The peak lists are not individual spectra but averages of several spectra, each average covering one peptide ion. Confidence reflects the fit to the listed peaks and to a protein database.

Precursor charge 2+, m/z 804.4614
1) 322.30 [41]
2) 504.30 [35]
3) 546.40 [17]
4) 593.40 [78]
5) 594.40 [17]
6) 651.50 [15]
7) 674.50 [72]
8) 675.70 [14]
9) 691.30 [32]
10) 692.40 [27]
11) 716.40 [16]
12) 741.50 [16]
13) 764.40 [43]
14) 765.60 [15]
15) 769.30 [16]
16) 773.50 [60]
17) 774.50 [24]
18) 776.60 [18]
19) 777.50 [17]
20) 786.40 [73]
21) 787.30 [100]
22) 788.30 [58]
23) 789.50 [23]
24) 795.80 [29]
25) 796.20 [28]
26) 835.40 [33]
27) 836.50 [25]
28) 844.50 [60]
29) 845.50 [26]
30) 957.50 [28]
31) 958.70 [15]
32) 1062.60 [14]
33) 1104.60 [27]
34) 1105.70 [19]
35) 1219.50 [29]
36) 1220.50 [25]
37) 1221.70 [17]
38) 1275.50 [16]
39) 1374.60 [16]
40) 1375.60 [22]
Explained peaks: 546.40 -> y6, 716.40 -> y8, 773.50 -> y9, 844.50 -> y10, 957.50 -> y11, 1104.60 -> y12, 1219.50 -> y13, 674.50 -> y14++, 504.30 -> b4, 651.50 -> b5, 764.40 -> b6, 835.40 -> b7, 1062.60 -> b10, 1374.60 -> b14, 765.60 -> b6 M+1, 774.50 -> y9 M+1, 845.50 -> y10 M+1, 1105.70 -> y12 M+1, 1220.50 -> y13 M+1
Sequence: FLKDFLAGGIAAAVSK [99%]
PTMs: none
Chemical formula: C76H122N18O20
Calculated mass: 1606.9083 Da
Share of listed intensity explained: 46%
Protein match: ADP/ATP translocase 1 (Slc25a4, Q05962)
Position in protein: 8-23
Order taken from the database: F1-L2, G9-I10, A11-V14, S15-K16

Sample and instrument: Sample: Rattus norvegicus. For these spectra the fragmentation method was CID. Fragment m/z values are accurate only to about 0.5.